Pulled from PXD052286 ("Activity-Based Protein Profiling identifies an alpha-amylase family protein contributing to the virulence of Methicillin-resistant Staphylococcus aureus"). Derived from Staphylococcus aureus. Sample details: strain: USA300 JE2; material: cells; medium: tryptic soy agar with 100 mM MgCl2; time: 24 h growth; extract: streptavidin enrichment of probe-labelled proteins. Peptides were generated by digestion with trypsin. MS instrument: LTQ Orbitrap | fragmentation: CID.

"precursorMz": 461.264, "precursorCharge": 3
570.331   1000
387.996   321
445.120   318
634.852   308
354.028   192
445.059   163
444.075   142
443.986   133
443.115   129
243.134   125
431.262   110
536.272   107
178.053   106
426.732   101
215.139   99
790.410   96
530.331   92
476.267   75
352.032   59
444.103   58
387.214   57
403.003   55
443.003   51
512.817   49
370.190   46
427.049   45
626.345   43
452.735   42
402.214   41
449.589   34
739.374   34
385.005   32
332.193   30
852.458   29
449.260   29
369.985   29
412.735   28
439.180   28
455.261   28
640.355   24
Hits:
1. LEDRPQIVVANK - high
Modified residues: none
Elemental formula: C60H104N18O19
Monoisotopic mass: 1380.7725 Da
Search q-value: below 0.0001
Protein match: GTPase Obg (obg, Q99TK9)
Location: 272-283
Ions assigned: [(215.14, "a2"), (243.13, "b2"), (332.19, "y3"), (370.19, "b6²⁺"), (426.73, "b7²⁺"), (431.26, "y4"), (455.26, "precursor-H2O³⁺"), (476.27, "b8²⁺"), (512.82, "y9²⁺"), (530.33, "y5"), (570.33, "y10²⁺"), (634.85, "y11²⁺"), (739.37, "b6"), (852.46, "b7")]